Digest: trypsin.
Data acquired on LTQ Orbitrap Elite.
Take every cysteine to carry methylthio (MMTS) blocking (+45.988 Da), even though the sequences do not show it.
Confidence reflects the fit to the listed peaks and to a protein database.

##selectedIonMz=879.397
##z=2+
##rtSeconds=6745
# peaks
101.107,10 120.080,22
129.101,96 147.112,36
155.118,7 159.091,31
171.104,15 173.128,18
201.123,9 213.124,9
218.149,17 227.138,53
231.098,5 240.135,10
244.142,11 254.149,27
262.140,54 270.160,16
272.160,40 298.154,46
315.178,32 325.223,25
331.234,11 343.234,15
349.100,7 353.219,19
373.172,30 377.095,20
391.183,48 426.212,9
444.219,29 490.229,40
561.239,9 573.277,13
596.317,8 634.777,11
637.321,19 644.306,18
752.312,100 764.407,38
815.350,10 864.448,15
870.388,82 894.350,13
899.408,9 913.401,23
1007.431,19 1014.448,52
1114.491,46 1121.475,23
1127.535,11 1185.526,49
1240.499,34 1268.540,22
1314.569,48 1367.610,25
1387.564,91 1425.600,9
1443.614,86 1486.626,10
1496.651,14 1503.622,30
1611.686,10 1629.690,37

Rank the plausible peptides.
KWEEATCINFVEDK, probability 99%

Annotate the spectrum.
mz,ion
147.112,y1
262.140,y2
391.183,y3
637.321,y5
864.448,y7
1114.491,y9
1185.526,y10
1314.569,y11
1443.614,y12
1629.690,y13
815.350,y13 2+
315.178,b2
444.219,b3
644.306,b5
894.350,b7
1007.431,b8
1121.475,b9
561.239,b9 2+
1268.540,b10
634.777,b10 2+
1367.610,b11
1496.651,b12
1611.686,b13
129.101,y1-H2O
373.172,y3-H2O
1425.600,y12-H2O
298.154,b2-NH3
426.212,b3-H2O
101.107,a1
870.388,parent-H2O 2+
490.229,int. NFVE
120.080,imm F
159.091,imm W